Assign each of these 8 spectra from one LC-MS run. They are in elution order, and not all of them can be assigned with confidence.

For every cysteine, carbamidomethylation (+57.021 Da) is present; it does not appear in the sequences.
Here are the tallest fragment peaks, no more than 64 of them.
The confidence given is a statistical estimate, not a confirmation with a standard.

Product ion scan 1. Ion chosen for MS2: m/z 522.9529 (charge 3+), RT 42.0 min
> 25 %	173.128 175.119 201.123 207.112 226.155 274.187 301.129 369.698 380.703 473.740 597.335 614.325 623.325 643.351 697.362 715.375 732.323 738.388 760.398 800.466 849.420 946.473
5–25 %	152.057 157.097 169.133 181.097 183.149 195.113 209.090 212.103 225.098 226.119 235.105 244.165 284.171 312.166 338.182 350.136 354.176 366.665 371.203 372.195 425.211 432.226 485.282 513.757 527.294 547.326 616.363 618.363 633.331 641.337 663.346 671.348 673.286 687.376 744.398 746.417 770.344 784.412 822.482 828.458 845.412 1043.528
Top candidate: SRQIETLPNGVSHK with an M+1 precursor
Posterior probability: 99%
Formula: C66H112N22O22
Source protein: Signal peptidase I (lepB, Q5LNK4)
Position in protein: 182-195
Residues whose order the peaks leave open: S1-Q3, G10-V11, H13-K14
Peaks accounted for: y2 284.171 | y6-H2O++ 312.166 | y3-NH3 354.176 | y7++ 369.698 | y3 371.203 | b3 372.195 | b4 485.282 | y5 527.294 | b5 614.325 | y6-H2O 623.325 | b12-NH3++ 633.331 | y6 641.337 | a6 687.376 | b6-H2O 697.362 | b6 715.375 | y7 738.388 | a7 800.466 | b7 828.458

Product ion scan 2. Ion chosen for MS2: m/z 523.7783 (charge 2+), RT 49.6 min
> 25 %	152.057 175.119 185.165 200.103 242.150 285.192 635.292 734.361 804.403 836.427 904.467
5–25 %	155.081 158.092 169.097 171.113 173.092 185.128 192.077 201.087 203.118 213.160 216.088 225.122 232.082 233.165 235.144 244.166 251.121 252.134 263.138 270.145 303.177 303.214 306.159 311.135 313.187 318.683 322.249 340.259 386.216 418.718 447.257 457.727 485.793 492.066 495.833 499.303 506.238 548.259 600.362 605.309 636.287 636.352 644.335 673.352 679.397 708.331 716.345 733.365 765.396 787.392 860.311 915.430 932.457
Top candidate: IQAQVAEMR with an M+1 precursor
Posterior probability: 99%
Formula: C43H76N14O14S
Source protein: Dynamin N-terminal domain-containing protein (SPO1069, Q5LUI5)
Position in protein: 155-163
Residues whose order the peaks leave open: A6-E7
Peaks accounted for: y1-NH3 158.092 | y1 175.119 | b2-NH3 225.122 | b2 242.150 | a3 285.192 | y2 306.159 | b3 313.187 | y8-H2O++ 457.727 | y4 506.238 | y5 605.309 | y6-NH3 716.345 | y6 733.365 | y7 804.403 | y8-NH3 915.430 | y8 932.457

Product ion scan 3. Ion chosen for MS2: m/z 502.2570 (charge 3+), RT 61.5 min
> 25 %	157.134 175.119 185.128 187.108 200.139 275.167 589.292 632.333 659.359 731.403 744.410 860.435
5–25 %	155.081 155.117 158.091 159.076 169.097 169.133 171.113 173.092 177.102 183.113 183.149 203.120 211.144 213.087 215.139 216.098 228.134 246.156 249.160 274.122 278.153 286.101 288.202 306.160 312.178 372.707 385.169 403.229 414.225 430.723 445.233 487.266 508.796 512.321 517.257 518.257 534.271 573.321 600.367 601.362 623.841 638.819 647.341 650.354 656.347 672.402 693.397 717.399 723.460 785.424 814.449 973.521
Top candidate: NLSSELGFSKEHR with an M+1 precursor
Posterior probability: 99%
Formula: C64H102N20O22
Source protein: Adenylyl-sulfate kinase (sat, Q5LV02)
Position in protein: 436-448
Residues whose order the peaks leave open: N1-L2, S3-E5, G7-F8, S9-E11
Peaks accounted for: y1-NH3 158.091 | y1 175.119 | a2 200.139 | b2 228.134 | y2 312.178 | b4-NH3 385.169 | y7++ 430.723 | y8++ 487.266 | y11++ 638.819 | y5 656.347 | y7 860.435 | y8 973.521

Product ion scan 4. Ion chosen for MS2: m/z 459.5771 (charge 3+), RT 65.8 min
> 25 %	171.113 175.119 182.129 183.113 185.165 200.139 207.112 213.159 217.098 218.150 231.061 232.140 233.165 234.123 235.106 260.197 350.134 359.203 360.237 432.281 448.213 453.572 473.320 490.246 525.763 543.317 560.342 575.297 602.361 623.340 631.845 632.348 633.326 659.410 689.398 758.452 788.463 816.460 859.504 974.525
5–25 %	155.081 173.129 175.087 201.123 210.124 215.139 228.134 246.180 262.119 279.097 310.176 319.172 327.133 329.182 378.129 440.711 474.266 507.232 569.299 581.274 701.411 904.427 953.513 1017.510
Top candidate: QVVAVAEGIEPSR + a sodium ion in place of a proton (+21.982 Da) (site open)
Posterior probability: 90%
Source protein: Manganese ABC transporter, periplasmic protein (sitA, Q5LN46)
Position in protein: 101-113
Peaks accounted for: y1 175.119 | a2 200.139 | b2-H2O 210.124 | b2 228.134 | b3-NH3 310.176 | y3 359.203 | y8++ 440.711 | prec-H2O+++ 453.572 | y9++ 490.246 | y10++ 525.763 | y11++ 575.297

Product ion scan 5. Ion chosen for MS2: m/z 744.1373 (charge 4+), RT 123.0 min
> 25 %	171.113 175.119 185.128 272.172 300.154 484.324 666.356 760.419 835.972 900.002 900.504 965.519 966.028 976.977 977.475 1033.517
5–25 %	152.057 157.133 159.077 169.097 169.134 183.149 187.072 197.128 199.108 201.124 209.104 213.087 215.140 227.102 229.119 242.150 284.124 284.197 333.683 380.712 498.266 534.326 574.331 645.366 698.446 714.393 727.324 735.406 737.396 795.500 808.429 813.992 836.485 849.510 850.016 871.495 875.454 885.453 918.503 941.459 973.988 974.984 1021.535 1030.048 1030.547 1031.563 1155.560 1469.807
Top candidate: HAGFAAGDVDTGLIGRDIDALVAAPAPEPR with an M+1 precursor
Posterior probability: 90%
Formula: C130H206N38O42
Source protein: Methylcrotonyl-CoA carboxylase, alpha subunit (mccA, Q5LPR0)
Position in protein: 430-459
Residues whose order the peaks leave open: H1-A2, G3-D8, V9-T11, G12-D19, P25-A26, P27-E28
Peaks accounted for: y1 175.119 | b2 209.104 | int(VAA) 242.150 | y2 272.172 | int(GLI) 284.197 | int(IDA) 300.154 | y6++ 333.683 | y4 498.266 | y6 666.356 | b8 727.324 | y7 737.396 | y8 808.429 | b19++ 941.459 | y19++ 966.028 | b20++ 976.977 | b20++ M+1 977.475 | b21++ 1033.517

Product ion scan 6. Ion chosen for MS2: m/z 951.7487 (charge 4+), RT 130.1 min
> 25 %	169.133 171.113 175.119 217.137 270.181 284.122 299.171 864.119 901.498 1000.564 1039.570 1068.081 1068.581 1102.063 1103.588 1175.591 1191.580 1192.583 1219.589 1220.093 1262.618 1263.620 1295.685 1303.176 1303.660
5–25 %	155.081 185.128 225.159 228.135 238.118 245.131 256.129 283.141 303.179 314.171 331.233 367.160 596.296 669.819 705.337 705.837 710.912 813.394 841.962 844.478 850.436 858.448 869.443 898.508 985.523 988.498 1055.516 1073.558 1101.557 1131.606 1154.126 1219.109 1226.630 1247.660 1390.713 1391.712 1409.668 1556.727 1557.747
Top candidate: VAVLSTGDELVEPGETAGPGQIFDANRPMLLSLIHR with an M+1 precursor
Posterior probability: 90%
Formula: C167H272N46O53S
Source protein: Molybdopterin molybdenumtransferase (moeA, Q5LX88)
Position in protein: 196-231
Residues whose order the peaks leave open: V1-A2, L4-L10, V11-E12, P13-E15, P19-Q21, F23-D24, A25-H35
Peaks accounted for: b2 171.113 | y1 175.119 | b3 270.181 | int(PGQ) 283.141 | int(EPG) 284.122 | int(GQI) 299.171 | y12++ 710.912 | y14++ 841.962 | y24+++ 864.119 | y15++ 898.508 | b10 985.523 | y18++ 1039.570 | y19++ 1068.081 | y19++ M+1 1068.581 | y20++ 1103.588 | y21++ 1154.126 | y24++ 1295.685

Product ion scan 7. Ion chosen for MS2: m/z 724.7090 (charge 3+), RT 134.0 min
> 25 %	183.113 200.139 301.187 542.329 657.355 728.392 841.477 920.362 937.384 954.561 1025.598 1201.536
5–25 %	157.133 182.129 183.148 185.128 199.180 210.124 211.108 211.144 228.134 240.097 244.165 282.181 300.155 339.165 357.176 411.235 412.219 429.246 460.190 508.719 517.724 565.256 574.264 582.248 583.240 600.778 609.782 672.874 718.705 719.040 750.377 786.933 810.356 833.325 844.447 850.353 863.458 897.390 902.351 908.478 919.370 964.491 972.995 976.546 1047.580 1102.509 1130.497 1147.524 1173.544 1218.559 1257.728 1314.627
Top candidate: QVEQDLDSPIAILADLQGPK + a sodium ion in place of a proton (+21.982 Da) (site open)
Posterior probability: 90%
Source protein: Pyruvate kinase (pyk, Q5LMG3)
Position in protein: 55-74
Peaks accounted for: int(IA-CO) 157.133 | int(PI-CO) 183.148 | int(IA) 185.128 | a2 200.139 | b2-H2O 210.124 | b2-NH3 211.108 | int(PI) 211.144 | b2 228.134 | y2 244.165 | int(PIA) 282.181 | int(LAD) 300.155 | y3 301.187 | b3-H2O 339.165 | b3 357.176 | y4-H2O 411.235 | y4-NH3 412.219 | y4 429.246 | y5 542.329 | b5-H2O 582.248 | b5-NH3 583.240 | y6 657.355 | prec-H2O+++ 718.705 | prec-NH3+++ 719.040 | y7 728.392 | y15++ 786.933 | b7-NH3 833.325 | y8 841.477 | y16++ 844.447 | b7 850.353 | y17++ 908.478 | b8-H2O 919.370 | b8-NH3 920.362 | b8 937.384 | y9 954.561 | y18-NH3++ 964.491 | y18++ 972.995 | y10 1025.598 | b10-NH3 1130.497 | b10 1147.524 | b11-NH3 1201.536 | b11 1218.559 | b12-NH3 1314.627

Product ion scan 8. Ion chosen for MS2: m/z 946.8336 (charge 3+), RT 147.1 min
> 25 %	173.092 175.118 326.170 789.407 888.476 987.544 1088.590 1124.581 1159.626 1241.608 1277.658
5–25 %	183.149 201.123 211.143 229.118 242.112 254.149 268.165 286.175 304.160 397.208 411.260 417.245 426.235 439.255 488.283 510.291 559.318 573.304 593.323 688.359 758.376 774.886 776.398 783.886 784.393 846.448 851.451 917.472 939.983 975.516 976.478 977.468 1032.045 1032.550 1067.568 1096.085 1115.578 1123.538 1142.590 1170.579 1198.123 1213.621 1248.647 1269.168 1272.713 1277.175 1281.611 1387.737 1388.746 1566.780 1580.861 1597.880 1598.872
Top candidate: unidentified

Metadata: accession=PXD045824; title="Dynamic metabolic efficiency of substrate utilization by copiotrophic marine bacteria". Organisms in this study: Alteromonas macleodii and Ruegeria pomeroyi DSS-3. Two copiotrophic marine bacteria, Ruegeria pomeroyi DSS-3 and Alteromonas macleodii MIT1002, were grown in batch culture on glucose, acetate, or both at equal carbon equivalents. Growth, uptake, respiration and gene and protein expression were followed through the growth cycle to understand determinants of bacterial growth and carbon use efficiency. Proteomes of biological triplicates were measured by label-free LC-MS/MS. Experimental condition: strain: DSS-3; material: cells; medium: glucose + acetate. For digestion, trypsin was used. Spectra from Orbitrap Fusion.